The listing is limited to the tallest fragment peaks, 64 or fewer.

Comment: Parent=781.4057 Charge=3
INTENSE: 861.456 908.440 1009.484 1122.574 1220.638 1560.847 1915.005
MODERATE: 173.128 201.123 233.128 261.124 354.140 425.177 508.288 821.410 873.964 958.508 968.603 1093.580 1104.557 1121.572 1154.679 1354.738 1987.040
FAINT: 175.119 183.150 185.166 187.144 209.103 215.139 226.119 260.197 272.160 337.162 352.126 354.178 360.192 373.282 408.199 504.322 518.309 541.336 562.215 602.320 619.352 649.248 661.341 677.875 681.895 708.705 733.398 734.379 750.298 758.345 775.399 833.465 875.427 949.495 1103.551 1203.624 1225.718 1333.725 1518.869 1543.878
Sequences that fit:
1. SIAVHPQQPYVLTSSDDMLIK, probability 99%
Calculated monoisotopic mass: 2341.1988 Da
Explained intensity: 66%
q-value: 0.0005
Protein's organism: Nematostella vectensis
Neutral mass: 2341.195 Da
Order not shown by the fragments: S1-I2, V4-H5, P6-Q7, I20-K21
Explained peaks: 173.128 [a2], 187.144 [y3++], 201.123 [b2], 215.139 [int. LT], 226.119 [int. PQ], 233.128 [int. PY-CO], 260.197 [y2], 261.124 [int. PY], 272.160 [b3], 354.178 [int. PQQ], 360.192 [int. PYV], 373.282 [y3], 504.322 [y4], 508.288 [b5], 602.320 [y5-NH3], 619.352 [y5], 733.398 [b7], 734.379 [y6], 775.399 [precursor-H2O+++], 821.410 [y7], 833.465 [a8], 861.456 [b8], 908.440 [y8], 958.508 [b9], 1009.484 [y9], 1093.580 [a10], 1103.551 [b10-H2O], 1104.557 [b10-NH3], 1121.572 [b10], 1122.574 [y10], 1203.624 [b11-NH3], 1220.638 [b11], 1333.725 [b12]

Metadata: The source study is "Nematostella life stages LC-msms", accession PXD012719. Sample from Nematostella vectensis. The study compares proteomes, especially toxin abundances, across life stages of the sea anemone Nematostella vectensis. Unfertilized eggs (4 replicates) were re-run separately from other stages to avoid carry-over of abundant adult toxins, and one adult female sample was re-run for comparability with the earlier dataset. Digest: trypsin. The measurements were made on Q Exactive. The peak lists were processed by MaxQuant, which moves fragments of known charge to their 1+ m/z.